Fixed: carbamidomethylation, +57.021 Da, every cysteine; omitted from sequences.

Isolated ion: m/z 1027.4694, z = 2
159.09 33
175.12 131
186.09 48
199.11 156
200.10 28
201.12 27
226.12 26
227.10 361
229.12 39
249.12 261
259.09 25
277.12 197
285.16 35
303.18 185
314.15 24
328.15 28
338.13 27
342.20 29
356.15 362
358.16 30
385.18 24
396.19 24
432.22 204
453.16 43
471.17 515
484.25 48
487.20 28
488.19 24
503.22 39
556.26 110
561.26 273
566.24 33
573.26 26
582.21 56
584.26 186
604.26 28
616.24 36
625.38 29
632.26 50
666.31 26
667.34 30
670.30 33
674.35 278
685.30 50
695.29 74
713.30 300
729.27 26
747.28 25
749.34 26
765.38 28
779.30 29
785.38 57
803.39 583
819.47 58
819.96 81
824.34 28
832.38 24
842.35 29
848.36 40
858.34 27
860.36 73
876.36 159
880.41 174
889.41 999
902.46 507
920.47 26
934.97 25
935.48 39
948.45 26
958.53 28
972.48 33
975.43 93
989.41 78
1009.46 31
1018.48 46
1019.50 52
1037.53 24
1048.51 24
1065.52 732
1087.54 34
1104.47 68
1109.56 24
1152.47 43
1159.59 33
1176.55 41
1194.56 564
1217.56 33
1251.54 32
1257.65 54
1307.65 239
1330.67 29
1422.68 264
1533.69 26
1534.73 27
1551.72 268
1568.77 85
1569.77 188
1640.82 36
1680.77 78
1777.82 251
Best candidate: FEPEEDLEYVELEEQR
Assignment confidence: near certain, 99%
Modified residues: none; Chemical formula: C90H132N20O35; Mass error: +3.8 ppm; Matched intensity: 78%; Backbone bonds with an ion: 14 of 15; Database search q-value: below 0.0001; Observed mass: 2052.924 Da; Order not shown by the fragments: F1-E2
Peaks accounted for: y14^2 = 889.41 | y8 = 1065.52 | y6 = 803.39 | y9 = 1194.56 | internal PEED = 471.17 | y7 = 902.46 | internal EPE = 356.15 | internal EP = 227.10 | internal PEEDLE = 713.30 | y5 = 674.35 | y4 = 561.26 | y12 = 1551.72 | y11 = 1422.68 | a2 = 249.12 | y14 = 1777.82 | y10 = 1307.65 | y3 = 432.22 | b2 = 277.12 | internal PEEDL = 584.26 | y2 = 303.18 | y14-H2O^2 = 880.41 | internal EP-CO = 199.11 | y1 = 175.12 | y13 = 1680.77 | b8 = 989.41 | b7 = 860.36 | y6-H2O = 785.38 | b5 = 632.26 | b9 = 1152.47 | y9-H2O = 1176.55 | internal DL = 229.12 | b4 = 503.22 | b10 = 1251.54 | internal EDL = 358.16 | b7-H2O = 842.35 | internal VEL = 342.20 | a5 = 604.26 | internal EEDL = 487.20 | internal EPE-H2O = 338.13 | internal DL-CO = 201.12 | b6-H2O = 729.27 | b6 = 747.28 | internal EE = 259.09 | y13-NH3^2 = 832.38
Likely also present: VGQQAPDFTATAVVDQEFK (2+, m/z 1026.01): b3 = 285.16 | b5 = 484.25 | y5 = 666.31 | y6 = 765.38 | y8 = 935.48

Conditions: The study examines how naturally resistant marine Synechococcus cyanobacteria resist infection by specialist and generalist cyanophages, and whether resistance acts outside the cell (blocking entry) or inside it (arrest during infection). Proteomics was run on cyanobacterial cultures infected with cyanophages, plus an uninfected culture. Sample conditions: organism: Synechococcus; treatment: cyanophage infection. Proteins were digested with trypsin. Which instrument and fragmentation? Q Exactive and HCD.